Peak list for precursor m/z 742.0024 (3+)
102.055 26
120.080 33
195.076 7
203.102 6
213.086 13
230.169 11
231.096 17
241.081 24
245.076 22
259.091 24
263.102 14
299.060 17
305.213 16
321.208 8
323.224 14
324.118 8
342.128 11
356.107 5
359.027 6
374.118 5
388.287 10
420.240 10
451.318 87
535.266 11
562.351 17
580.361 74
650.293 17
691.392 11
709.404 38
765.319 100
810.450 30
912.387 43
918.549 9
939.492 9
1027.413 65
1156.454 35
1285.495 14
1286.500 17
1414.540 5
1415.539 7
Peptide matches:
1. [+304.2071]-DDDDFDEEETEEK[+304.2071], 99%
Theoretical neutral mass: 2222.9836 Da; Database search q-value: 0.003; Measured neutral mass: 2222.985 Da; Specificity: one end was not made by the enzyme
Matched peaks:
102.055 26 immonium E
120.080 33 immonium F
195.076 7 unassigned
203.102 6 int ET-CO
213.086 13 int ET-H2O
230.169 11 unassigned
231.096 17 int ET
241.081 24 int EE-H2O
245.076 22 int DE
259.091 24 int EE
263.102 14 int DF
299.060 17 unassigned
305.213 16 whole tag
321.208 8 unassigned
323.224 14 unassigned
324.118 8 unassigned
342.128 11 unassigned
356.107 5 int DEE-H2O
359.027 6 unassigned
374.118 5 int DEE
388.287 10 unassigned
420.240 10 b1
451.318 87 y1
535.266 11 b2
562.351 17 y2-H2O
580.361 74 y2
650.293 17 b3
691.392 11 y3-H2O
709.404 38 y3
765.319 100 b4
810.450 30 y4
912.387 43 b5
918.549 9 unassigned
939.492 9 y5
1027.413 65 b6
1156.454 35 b7
1285.495 14 b8
1286.500 17 b8+i
1414.540 5 b9
1415.539 7 b9+i

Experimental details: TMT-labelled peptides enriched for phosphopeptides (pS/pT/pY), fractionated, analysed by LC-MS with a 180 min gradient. The enzyme used for digestion was trypsin. Fragmentation was done with HCD.